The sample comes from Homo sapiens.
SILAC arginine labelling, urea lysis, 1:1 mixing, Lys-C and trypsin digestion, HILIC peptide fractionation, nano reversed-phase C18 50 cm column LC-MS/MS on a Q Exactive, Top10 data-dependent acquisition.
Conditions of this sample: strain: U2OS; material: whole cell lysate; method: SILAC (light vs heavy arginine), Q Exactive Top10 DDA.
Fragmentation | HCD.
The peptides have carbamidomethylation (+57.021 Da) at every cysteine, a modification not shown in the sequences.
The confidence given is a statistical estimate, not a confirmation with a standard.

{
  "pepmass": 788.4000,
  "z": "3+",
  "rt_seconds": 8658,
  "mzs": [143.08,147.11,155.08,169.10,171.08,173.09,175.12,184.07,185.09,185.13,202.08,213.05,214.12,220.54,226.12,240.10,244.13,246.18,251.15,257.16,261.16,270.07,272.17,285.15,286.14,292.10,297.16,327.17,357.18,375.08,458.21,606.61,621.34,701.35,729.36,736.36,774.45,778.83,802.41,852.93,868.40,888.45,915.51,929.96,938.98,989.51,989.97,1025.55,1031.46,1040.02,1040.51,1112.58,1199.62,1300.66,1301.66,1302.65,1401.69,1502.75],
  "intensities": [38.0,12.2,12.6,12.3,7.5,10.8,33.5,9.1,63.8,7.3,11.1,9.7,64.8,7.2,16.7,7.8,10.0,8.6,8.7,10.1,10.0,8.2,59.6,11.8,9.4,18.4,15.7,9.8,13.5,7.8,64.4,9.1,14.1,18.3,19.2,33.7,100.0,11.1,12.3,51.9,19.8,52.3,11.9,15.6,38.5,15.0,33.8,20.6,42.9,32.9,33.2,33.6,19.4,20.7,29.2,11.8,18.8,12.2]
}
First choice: AAAATTTATTTTTSSGGHPLEFLR (secure)
Modified residues: none
Chemical formula: C100H163N29O37
Theoretical neutral mass: 2362.1765 Da
Matched intensity: 54%
Bond coverage: 16 of 23
Protein: UV excision repair protein RAD23 homolog B (RAD23B, P54727)
Protein's organism: Homo sapiens
Identified fragments: b2 = 143.08; internal AT-H2O = 155.08; internal AT = 173.09; y1 = 175.12; internal SGG-H2O = 184.07; internal SGG = 202.08; b3 = 214.12; internal AAT-H2O = 226.12; internal AAT = 244.13; a4 = 257.16; b4 = 285.15; y13²⁺ = 701.35; y6 = 774.45; y15²⁺ = 802.41; y16²⁺ = 852.93; y17²⁺ = 888.45; y18-H2O²⁺ = 929.96; y18²⁺ = 938.98; y19²⁺ = 989.51; y9 = 1025.55; y20²⁺ = 1040.02; y10 = 1112.58; y11 = 1199.62; y12 = 1300.66; y12 isotope = 1301.66; y13 = 1401.69; y14 = 1502.75